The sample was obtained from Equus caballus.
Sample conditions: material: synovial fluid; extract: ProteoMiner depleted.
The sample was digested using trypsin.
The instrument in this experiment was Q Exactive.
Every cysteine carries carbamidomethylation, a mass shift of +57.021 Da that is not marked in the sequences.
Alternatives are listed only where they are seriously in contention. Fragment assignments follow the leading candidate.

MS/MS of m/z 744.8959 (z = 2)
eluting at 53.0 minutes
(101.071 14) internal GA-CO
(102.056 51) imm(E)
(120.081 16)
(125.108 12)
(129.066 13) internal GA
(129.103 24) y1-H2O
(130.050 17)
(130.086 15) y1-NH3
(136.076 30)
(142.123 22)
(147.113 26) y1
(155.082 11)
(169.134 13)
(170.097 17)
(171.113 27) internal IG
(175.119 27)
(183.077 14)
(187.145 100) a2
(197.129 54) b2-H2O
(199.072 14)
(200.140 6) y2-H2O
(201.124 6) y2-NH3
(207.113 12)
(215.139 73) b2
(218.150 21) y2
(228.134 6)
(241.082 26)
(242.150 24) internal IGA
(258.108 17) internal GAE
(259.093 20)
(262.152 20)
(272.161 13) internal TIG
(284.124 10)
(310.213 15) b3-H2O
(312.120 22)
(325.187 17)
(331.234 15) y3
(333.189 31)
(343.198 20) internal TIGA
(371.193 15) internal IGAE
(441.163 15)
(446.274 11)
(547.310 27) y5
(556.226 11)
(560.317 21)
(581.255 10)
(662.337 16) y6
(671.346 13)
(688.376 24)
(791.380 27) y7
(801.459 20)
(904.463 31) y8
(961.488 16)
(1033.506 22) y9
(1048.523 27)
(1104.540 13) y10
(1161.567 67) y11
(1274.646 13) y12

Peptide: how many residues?
14 residues long.

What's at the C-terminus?
K (lysine).

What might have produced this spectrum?
LTIGAELEDSEIAK
Conf.: 99%

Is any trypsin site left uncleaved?
Missed cleavages: none.

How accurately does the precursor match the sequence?
Theoretical m/z = 744.8932, thus error = +3.6 ppm.

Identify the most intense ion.
The identity of the m/z 187.145 peak is a2: the first 2 residues (LT), charge 1+, minus CO.

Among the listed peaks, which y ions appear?
y1, y2, y3, y5, y6, y7, y8, y9, y10, y11 and y12.